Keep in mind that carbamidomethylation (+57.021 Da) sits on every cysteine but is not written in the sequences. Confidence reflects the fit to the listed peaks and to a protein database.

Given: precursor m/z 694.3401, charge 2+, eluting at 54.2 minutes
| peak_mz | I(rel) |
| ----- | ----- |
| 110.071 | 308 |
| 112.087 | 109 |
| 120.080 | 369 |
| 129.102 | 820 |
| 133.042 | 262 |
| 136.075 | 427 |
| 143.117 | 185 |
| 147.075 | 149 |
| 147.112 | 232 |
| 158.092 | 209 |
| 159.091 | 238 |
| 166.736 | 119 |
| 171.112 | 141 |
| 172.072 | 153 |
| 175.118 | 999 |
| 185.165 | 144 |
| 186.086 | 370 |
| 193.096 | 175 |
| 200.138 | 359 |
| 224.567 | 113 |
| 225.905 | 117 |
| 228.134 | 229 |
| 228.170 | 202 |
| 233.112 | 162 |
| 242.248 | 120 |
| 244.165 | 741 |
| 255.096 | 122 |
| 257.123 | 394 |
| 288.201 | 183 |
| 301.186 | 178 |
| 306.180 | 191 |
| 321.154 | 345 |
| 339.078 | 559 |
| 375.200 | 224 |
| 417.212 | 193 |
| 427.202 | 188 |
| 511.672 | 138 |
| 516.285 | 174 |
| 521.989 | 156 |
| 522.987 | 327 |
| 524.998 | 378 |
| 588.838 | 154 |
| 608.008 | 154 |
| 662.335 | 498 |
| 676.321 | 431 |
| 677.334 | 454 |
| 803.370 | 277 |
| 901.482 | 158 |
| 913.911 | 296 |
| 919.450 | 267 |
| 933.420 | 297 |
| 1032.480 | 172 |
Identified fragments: 147.112 -> y1 +K, 301.186 -> y3 +PG, 933.420 -> y9, 1032.480 -> y10 +V, 186.086 -> b2 +GQ, 257.123 -> b3 +A, 129.102 -> y1-H2O, 158.092 -> a2, 133.042 -> imm(C(cam)), 159.091 -> imm(W)
Likeliest peptide: GQAVVAWCGGTPGK
Estimated probability: 98%
Modifications: only the fixed ones
Elemental formula: C60H94N18O18S
Precursor mass error: -4.2 ppm
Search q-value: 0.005
Neutral mass: 1386.666 Da
Residues whose order the peaks leave open: G1-Q2, A6-T11, P12-G13

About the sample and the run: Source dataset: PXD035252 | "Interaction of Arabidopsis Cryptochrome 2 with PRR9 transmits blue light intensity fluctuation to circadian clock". The sample material stems from Arabidopsis thaliana. Sample details: genotype: PRR9:PRR9-GFP transgenic; material: seedlings; treatment: blue light 40 µmol m-2 s-1; time: 5 h blue light from ZT0 (ZT5); medium: MS medium with 3% sucrose; extract: GFP-Trap immunoprecipitation of PRR9-GFP, on-bead trypsin digest. Protease used: trypsin. Mass spectrometer: Orbitrap Fusion Lumos. Fragmentation method: HCD.